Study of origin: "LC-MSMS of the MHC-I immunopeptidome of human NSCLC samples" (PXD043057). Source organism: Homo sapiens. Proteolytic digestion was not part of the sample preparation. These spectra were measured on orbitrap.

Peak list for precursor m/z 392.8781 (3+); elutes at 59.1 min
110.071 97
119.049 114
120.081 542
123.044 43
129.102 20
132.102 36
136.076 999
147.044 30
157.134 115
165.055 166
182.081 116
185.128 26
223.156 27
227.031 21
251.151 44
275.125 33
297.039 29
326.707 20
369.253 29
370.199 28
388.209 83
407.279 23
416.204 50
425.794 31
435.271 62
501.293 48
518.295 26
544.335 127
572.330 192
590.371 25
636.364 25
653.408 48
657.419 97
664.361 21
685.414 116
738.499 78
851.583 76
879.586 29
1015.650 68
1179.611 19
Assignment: AILHHLYFY (prob. 0.99)
Mods: none; Theoretical neutral mass: 1175.6128 Da; Error: -0.2 ppm; Cleavages seen: 5 of 8; Precursor neutral mass: 1175.612 Da; Order not shown by the fragments: A1-I2, L3-H4, Y7-F8
Ion assignments: 110.071 [immonium H], 120.081 [immonium F], 136.076 [immonium Y], 157.134 [a2], 182.081 [y1], 185.128 [b2], 223.156 [int LH-CO], 251.151 [int LH], 275.125 [int HH], 388.209 [int LHH], 407.279 [a4], 435.271 [b4], 501.293 [int ILHH], 544.335 [a5], 572.330 [b5], 657.419 [a6], 685.414 [b6]